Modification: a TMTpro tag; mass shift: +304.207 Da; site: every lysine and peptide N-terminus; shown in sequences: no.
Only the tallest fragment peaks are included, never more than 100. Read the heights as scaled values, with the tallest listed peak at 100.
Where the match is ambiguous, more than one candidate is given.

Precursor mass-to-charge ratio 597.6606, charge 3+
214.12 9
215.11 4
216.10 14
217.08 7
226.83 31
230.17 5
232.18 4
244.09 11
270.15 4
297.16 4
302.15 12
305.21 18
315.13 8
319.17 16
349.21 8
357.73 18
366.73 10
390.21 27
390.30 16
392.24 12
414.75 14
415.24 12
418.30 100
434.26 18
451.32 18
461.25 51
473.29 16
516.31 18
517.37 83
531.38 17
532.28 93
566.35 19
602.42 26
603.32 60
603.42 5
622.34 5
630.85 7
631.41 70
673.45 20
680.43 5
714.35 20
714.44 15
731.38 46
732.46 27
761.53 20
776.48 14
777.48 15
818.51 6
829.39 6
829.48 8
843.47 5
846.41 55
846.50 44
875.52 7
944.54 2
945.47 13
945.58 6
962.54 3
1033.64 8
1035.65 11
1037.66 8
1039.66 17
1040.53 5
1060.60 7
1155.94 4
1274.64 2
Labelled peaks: 319.17 (y3 +SGR); 390.21 (y4 +A); 461.25 (y5 +A); 532.28 (y6 +A); 603.32 (y7 +A); 731.38 (y8 +Q); 846.41 (y9 +D); 945.47 (y10 +V); 418.30 (b1 +L); 517.37 (b2 +V); 631.41 (b3 +N); 732.46 (b4 +T); 846.50 (b5 +N); 945.58 (b6 +V); 1060.60 (b7 +D); 215.11 (y2-NH3); 302.15 (y3-NH3); 714.35 (y8-NH3); 390.30 (a1); 603.42 (a3); 818.51 (a5); 214.12 (internal-VN); 216.10 (internal-NT); 244.09 (internal-DQ); 315.13 (internal-DQA); 305.21 (cleaved tag)
Proposed sequence: LVNTNVDQAAAASGR, probability 99%
Modified residues: only the fixed ones
Chemical formula: C68[13C]7H128N22[15N]2O26
Calculated mass: 1789.9607 Da
Matched intensity: 65%
Backbone bonds with an ion: 12 of 14
Precursor neutral mass: 1789.960 Da
Order taken from the database: S13-R15

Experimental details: Protease: trypsin. The instrument in this experiment was Orbitrap Fusion Lumos.